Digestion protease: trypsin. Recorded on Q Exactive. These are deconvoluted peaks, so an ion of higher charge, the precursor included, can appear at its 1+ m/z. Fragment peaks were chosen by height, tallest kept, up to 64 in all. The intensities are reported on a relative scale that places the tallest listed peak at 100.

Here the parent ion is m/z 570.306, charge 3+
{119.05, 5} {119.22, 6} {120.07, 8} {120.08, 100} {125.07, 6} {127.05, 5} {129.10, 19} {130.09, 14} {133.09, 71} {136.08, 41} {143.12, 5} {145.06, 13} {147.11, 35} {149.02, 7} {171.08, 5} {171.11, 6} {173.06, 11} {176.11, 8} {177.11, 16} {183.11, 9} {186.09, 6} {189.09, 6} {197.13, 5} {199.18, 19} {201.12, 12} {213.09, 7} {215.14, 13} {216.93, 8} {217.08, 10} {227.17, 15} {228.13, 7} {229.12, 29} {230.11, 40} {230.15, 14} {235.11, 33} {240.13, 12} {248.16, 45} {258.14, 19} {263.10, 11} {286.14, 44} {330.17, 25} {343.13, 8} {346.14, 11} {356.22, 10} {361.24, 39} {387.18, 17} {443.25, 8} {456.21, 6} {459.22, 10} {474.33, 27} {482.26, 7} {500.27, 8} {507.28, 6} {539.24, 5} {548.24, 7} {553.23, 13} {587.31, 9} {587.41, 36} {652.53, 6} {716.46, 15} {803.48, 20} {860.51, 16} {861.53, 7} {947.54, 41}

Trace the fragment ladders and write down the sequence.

Precursor neutral mass is 1707.896 Da (m/z 570.306, charge state 3+).

y ladder, read from the C-terminal end, beginning with water plus a proton (19.018):
y1 147.11: +128.09 = K
y2 248.16: +101.05 = T
y3 361.24: +113.08 = L/I
y4 474.33: +113.09 = L/I
y5 587.41: +113.08 = L/I
y6 716.46: +129.05 = E
y7 803.48: +87.02 = S
y8 860.51: +57.03 = G
y9 947.54: +87.03 = S
Delta mass, final y ion to intact peptide (MH+): 761.36 = an unassigned stretch

The b-ion series, read from the N-terminus, with a start of 1.007 (one proton):
b2 173.06: +172.05 = tentatively D + G, order unknown
b3 286.14: +113.08 = L/I

From b 286.14, y 947.54 and the neutral mass: 476.23 = an unassigned stretch

So far the sequence reads [172.05 Da]L[476.23 Da]SGSELLLTK, with masses in place of the unread parts. Mass does not tell L from I, so L stands for either.

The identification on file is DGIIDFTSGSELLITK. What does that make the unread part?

DG weighs 172.048, for the gap of 172.05.
IDFT weighs 476.227, for the gap of 476.23.
Total: 1707.893 Da calculated, 1707.896 Da from the precursor.

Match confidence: near certain, 99%
Fragment assignments:
imm. F	120.08
y2	248.16
b3	286.14
y9	947.54
y3	361.24
y5	587.41
y1	147.11
int(DF-CO)	235.11
int(ID)	229.12
y4	474.33
int(SEL)	330.17
y7	803.48
int(II-CO)	199.18
a3	258.14
y1-H2O	129.10
int(GSEL)	387.18
y8	860.51
int(II)	227.17
y6	716.46
y2-H2O	230.15
y1-NH3	130.09
int(IT)	215.14
a2	145.06
int(ID-CO)	201.12
int(DF)	263.10
b2	173.06
int(SE)	217.08
int(ELL)	356.22
int(SELL)	443.25
int(TS)	189.09
int(GI)	171.11
int(GI-CO)	143.12
int(TS-H2O)	171.08
int(IT-H2O)	197.13